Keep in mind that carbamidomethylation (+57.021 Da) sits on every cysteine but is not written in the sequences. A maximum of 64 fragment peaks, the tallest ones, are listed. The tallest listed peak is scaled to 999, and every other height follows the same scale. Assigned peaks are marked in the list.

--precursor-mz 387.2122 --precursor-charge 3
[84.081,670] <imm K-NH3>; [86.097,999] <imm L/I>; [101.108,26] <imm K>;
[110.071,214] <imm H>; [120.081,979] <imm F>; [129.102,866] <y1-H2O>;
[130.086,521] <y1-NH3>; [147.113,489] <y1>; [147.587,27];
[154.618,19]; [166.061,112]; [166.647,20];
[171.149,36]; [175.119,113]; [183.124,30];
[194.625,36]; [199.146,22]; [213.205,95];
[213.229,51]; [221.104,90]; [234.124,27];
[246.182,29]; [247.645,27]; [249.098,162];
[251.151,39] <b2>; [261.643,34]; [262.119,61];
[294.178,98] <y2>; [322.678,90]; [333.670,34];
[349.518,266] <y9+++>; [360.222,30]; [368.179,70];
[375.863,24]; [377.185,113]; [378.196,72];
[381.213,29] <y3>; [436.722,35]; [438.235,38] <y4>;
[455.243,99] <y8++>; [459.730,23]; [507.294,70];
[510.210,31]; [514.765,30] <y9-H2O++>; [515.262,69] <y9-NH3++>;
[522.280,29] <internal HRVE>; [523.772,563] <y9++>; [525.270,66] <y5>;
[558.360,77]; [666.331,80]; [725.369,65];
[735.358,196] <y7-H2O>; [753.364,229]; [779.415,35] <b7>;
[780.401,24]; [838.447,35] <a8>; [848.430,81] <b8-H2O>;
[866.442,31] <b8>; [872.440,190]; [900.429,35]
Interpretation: IHRVESGSFK
Estimated probability: 99%
Modified residues: none
Chemical formula: C51H82N16O15
Mass error: +0.2 ppm
Explained intensity: 74%
Bond coverage: 7 of 9
Protein match: Transgelin (DPMN_103316, A0A9D4H5V8)
Protein positions: 82-91
Precursor neutral mass: 1158.615 Da
Residues whose order the peaks leave open: R3-E5

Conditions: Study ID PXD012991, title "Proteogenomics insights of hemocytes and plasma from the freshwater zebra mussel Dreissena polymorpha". The origin of the sample is Dreissena polymorpha. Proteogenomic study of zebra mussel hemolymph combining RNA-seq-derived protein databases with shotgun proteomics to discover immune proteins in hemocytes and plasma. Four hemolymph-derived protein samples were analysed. The sample was digested using trypsin. What were the spectra measured on? Q Exactive.